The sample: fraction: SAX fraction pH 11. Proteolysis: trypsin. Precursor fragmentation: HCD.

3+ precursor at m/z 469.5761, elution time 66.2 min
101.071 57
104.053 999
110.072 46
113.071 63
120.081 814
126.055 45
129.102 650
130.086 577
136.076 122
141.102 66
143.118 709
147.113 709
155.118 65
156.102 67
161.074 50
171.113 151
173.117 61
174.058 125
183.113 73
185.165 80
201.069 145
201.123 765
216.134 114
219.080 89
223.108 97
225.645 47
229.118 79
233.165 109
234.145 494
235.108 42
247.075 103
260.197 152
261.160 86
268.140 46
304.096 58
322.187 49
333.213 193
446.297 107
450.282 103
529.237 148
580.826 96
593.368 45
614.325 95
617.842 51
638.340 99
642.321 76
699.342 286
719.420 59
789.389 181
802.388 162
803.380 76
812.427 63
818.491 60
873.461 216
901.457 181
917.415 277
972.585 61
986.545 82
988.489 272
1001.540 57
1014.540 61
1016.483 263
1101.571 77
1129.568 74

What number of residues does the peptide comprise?
The peptide has 12 residues.

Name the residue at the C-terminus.
Lysine (K).

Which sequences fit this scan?
  MDGMTIRENVIK	0.99

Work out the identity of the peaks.
147.113 y1 +K, 260.197 y2 +I, 972.585 y8, 580.826 y10++ +GM, 638.340 y11++ +D, 247.075 b2 +MD, 304.096 b3 +G, 129.102 y1-H2O, 130.086 y1-NH3, 219.080 a2, 104.053 imm M
Looks chimeric with: AVQREDLFIVSK [z=3] - 171.113 b2, 234.145 y2, 333.213 y3, 446.297 y4, 593.368 y5, 699.342 b6, 812.427 b7